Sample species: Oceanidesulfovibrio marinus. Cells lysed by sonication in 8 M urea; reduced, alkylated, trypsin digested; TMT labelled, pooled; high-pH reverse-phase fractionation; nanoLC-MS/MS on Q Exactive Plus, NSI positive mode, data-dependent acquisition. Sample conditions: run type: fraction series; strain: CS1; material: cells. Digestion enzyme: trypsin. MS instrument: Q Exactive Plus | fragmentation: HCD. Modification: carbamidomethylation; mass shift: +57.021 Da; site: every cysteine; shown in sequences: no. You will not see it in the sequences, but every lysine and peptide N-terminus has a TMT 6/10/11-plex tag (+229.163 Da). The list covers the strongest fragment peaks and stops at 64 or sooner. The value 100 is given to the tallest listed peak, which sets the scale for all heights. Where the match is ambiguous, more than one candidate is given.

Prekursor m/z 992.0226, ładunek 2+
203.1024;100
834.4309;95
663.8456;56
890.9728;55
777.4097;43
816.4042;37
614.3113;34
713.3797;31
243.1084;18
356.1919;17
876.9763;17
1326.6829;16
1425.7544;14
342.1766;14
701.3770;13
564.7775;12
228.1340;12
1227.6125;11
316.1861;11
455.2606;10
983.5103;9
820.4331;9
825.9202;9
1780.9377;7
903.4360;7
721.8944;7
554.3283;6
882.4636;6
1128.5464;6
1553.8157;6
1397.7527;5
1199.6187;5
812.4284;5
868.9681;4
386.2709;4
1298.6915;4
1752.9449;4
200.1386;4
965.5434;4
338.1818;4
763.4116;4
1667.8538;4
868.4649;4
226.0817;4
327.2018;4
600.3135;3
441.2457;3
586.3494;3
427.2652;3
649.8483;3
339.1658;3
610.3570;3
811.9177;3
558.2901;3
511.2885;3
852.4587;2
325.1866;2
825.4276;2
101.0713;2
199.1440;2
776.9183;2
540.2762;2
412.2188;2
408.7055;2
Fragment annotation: 203.1024: y2, 316.1861: y3, 558.2901: y5, 386.2709: b1, 586.3494: b3, 701.3770: b4, 816.4042: b5, 903.4360: b6, 1128.5464: b8, 564.7775: b8 2+, 1227.6125: b9, 614.3113: b9 2+, 1326.6829: b10, 663.8456: b10 2+, 1425.7544: b11, 713.3797: b11 2+, 1553.8157: b12, 777.4097: b12 2+, 1667.8538: b13, 834.4309: b13 2+, 1780.9377: b14, 890.9728: b14 2+, 412.2188: y4-H2O, 540.2762: y5-H2O, 965.5434: y9-H2O, 825.4276: b13-H2O 2+, 825.9202: b13-NH3 2+, 882.4636: b14-NH3 2+, 1199.6187: a9, 1298.6915: a10, 1397.7527: a11, 1752.9449: a14, 983.5103: parent-NH3 2+, 199.1440: internal VV, 200.1386: internal QV-CO, 228.1340: internal QV, 243.1084: internal QN, 325.1866: internal PQV, 327.2018: internal QVV, 342.1766: internal VQN, 356.1919: internal QNL, 441.2457: internal VVQN, 455.2606: internal VQNL, 101.0713: Q immonium
Candidates:
- RAEDDSPQVVVQNLPS | 99%
PTMs: only the fixed ones
Theoretical neutral mass: 1982.0272 Da
Mass error: +1.8 ppm
Matched intensity: 89%
Protein: Phosphoribosylformylglycinamidine cyclo-ligase (purM, A0A6P1ZDC3)
Protein positions: 337-352
Organism: Oceanidesulfovibrio marinus
Stretches of unproven order: A2-E3, P7-Q8, P15-S16